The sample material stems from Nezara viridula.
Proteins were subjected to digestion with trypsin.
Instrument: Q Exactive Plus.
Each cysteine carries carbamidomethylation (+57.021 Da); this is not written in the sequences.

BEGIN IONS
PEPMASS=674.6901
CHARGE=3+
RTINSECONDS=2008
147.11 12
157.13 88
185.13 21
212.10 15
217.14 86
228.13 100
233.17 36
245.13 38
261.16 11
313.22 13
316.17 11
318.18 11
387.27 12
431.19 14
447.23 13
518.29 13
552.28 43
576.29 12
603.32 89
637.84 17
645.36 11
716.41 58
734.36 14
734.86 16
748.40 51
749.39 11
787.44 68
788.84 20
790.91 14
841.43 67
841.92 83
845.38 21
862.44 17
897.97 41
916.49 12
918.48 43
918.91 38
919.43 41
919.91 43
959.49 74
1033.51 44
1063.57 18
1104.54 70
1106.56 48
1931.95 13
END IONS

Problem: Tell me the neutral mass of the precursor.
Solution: 2021.048 Da [(m/z − 1.00728) × 3].

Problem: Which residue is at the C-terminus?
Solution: Lysine, K.

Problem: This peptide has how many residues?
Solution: 19 residues long.

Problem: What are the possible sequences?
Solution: GGIITISHHFPNPVYAGNK, near certain

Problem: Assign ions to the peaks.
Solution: {"y1": 147.11, "b3": 228.13, "y2": 261.16, "y3": 318.18, "y5": 552.28, "b12^2": 637.84, "y13^2": 734.36, "y13^2+i": 734.86, "y7": 748.40, "y14^2": 790.91, "y15^2": 841.43, "y8": 862.44, "y16^2": 897.97, "b9": 916.49, "y9": 959.49, "b10": 1063.57, "y10": 1106.56}

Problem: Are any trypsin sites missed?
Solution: None were missed.

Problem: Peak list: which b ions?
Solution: b3, b9, b10 and b12.

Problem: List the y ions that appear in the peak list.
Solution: y1, y2, y3, y5, y7, y8, y9, y10, y13, y14, y15 and y16.

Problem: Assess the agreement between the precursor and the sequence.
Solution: The calculated m/z is 674.6900, so the error is +0.1 ppm.